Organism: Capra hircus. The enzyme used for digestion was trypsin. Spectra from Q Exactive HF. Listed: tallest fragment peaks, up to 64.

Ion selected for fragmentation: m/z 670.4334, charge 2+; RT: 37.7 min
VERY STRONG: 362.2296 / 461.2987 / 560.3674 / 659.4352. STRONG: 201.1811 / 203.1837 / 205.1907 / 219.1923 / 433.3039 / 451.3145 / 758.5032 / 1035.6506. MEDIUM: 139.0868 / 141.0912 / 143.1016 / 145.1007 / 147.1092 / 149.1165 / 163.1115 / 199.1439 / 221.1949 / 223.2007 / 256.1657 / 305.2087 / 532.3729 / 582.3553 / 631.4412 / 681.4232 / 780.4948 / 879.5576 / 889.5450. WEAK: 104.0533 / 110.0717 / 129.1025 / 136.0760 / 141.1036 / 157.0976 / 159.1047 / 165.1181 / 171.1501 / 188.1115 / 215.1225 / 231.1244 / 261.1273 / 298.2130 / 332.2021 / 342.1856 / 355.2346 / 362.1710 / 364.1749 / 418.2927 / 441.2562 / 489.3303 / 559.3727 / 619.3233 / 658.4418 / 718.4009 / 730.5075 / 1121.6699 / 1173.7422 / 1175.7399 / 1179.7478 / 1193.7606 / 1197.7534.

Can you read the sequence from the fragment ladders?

Given a precursor m/z of 670.4334 and a charge of 2+, the neutral mass equals 1338.852 Da.

We read the y series from the C-terminus, starting from water plus a proton (19.018):
y1 451.3145: +432.2967 = K(+304.21)
y2 582.3553: +131.0408 = M
y3 681.4232: +99.0679 = V
y4 780.4948: +99.0716 = V
y5 879.5576: +99.0628 = V
Last y ion to MH+: 460.30 = a gap that fits R, or G + V, after taking off the terminal +304.21 (order open)

The b series is read from the N-terminus and starts from a proton (1.007):
b1 362.2296: +361.2223 = G with the terminal +304.21
b2 461.2987: +99.0691 = V
b3 560.3674: +99.0687 = V
b4 659.4352: +99.0678 = V
b5 758.5032: +99.0680 = V
b6 889.5450: +131.0418 = M
Last b -> MH+ - H2O (whole peptide): 432.30 = K(+304.21)

The matching peptide is (itraq8)-GVVVVMK(itraq8); 1338.852 Da is its calculated mass.

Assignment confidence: 0.99
Identified fragments:
451.31: y1
582.36: y2
681.42: y3
780.49: y4
879.56: y5
362.23: b1
461.30: b2
560.37: b3
659.44: b4
758.50: b5
889.55: b6
433.30: a2
532.37: a3
631.44: a4
730.51: a5
171.15: int(VV-CO)
199.14: int(VV)
298.21: int(VVV)
104.05: immonium M
305.21: whole tag